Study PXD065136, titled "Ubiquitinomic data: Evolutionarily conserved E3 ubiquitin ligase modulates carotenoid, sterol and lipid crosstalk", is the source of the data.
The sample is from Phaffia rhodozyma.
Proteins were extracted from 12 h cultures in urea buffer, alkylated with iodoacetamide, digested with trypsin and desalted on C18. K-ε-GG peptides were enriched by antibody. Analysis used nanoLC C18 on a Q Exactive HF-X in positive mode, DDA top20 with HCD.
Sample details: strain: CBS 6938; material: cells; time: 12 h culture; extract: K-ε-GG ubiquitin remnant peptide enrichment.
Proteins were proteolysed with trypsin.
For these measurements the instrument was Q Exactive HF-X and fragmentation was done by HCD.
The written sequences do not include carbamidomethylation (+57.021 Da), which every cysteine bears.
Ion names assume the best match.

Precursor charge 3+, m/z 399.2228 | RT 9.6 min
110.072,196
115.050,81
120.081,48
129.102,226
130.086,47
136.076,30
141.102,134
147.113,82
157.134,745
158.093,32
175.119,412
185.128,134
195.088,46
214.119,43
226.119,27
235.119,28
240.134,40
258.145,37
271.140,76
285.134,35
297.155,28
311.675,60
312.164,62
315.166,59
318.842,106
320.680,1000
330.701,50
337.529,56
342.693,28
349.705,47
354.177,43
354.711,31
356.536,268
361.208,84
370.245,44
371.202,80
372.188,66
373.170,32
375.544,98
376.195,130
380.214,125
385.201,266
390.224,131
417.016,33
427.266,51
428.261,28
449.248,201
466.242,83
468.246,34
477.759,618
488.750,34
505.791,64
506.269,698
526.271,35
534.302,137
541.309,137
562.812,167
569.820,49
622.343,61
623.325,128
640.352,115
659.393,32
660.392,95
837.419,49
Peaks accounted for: y1 +R 175.119, y5 640.352, y5^2+ 320.680, y6^2+ +E 385.201, y7^2+ +K(+114.04) 506.269, y8^2+ +L 562.812, y8^3+ 375.544, b2 +AL 185.128, b3 +K(+114.04) 427.266, y1-17 158.093, y4-17 526.271, y5-18 622.343, y5-17 623.325, y5-18^2+ 311.675, y5-17^2+ 312.164, y6-18^2+ 376.195, a2 157.134, internal-K(+114.04)E-18 354.177, internal-K(+114.04)E 372.188, internal-PPRD 466.242
Candidate: ALK(+114.04)EPPRDR
Estimated confidence: 0.99
Competing matches: none close
Molecular formula: C50H86N18O16; Monoisotopic mass: 1194.6469 Da; Intensity explained: 53%; Bonds covered: 5 of 8; Protein match: 60s ribosomal protein l12 (A0A0F7SSN8); Protein positions: 84-92; Organism: Phaffia rhodozyma; Observed mass: 1194.647 Da; Residues whose order the peaks leave open: P5-D8